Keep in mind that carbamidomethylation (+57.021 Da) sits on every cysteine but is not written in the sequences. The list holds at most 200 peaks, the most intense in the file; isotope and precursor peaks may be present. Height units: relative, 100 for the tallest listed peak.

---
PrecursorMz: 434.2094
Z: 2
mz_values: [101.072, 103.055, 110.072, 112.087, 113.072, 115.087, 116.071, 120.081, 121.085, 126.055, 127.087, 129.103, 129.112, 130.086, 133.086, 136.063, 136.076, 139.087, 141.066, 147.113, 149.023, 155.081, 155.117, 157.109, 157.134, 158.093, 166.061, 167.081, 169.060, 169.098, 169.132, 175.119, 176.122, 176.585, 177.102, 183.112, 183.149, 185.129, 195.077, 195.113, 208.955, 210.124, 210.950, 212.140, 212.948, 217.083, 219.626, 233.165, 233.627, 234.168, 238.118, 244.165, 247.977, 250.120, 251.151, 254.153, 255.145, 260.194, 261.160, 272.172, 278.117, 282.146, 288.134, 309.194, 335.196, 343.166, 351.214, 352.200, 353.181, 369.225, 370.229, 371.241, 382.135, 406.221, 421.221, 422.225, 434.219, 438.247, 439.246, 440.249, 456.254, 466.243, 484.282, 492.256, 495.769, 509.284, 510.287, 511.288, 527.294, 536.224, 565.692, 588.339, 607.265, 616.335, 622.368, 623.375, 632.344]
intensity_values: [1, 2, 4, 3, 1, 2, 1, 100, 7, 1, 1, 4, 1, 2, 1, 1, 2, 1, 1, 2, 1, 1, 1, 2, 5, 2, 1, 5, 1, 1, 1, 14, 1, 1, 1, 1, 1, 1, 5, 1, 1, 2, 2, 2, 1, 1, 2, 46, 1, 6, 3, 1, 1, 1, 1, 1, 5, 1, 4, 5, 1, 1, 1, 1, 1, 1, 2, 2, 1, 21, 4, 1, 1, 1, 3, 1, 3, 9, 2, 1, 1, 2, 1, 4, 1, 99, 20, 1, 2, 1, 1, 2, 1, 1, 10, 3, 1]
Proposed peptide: FIAS[Phospho]PPR (99%)
Modified residues: phosphorylation on S4
Elemental formula: C37H59N10O12P
Theoretical neutral mass: 866.4052 Da
Precursor error: -1.0 ppm
Intensity explained: 82%
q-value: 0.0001
Protein: ubiquitinyl hydrolase 1 (NCU00480, Q7RWU7)
Protein positions: 989-995
Measured neutral mass: 866.404 Da
Fragment annotation: Imm-R-NH3 112.087 | Imm-F 120.081 | Imm-F isotope 121.085 | Imm-R 129.112 | y1-H2O 157.109 | int. IA-CO 157.134 | y1-NH3 158.093 | y1 175.119 | y1 isotope 176.122 | int. IA 185.129 | int. PP 195.113 | y4-H3PO4++ 219.626 | a2 233.165 | a2 isotope 234.168 | y2-NH3 255.145 | b2 261.160 | y2 272.172 | y3-H2O 351.214 | y3-NH3 352.200 | y3 369.225 | y3 isotope 370.229 | y4-H3PO4 438.247 | y4-H3PO4 isotope 439.246 | y4-H3PO4 2nd isotope 440.249 | y5-H3PO4 509.284 | y5-H3PO4 isotope 510.287 | y5-H3PO4 2nd isotope 511.288 | y4 536.224 | y5 607.265 | y6-H3PO4 622.368 | y6-H3PO4 isotope 623.375

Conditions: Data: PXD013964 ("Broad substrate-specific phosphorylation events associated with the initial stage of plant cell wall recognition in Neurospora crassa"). Derived from Neurospora crassa. Conditions of this sample: strain: FGSC 2489; genotype: wild type; medium: Vogel's salts, pre-grown on 2% sucrose; treatment: D-glucose; dose: 2 mM; time: 2 minute; extract: IMAC phosphopeptide enrichment. For digestion, trypsin was used. For these measurements the instrument was Q Exactive.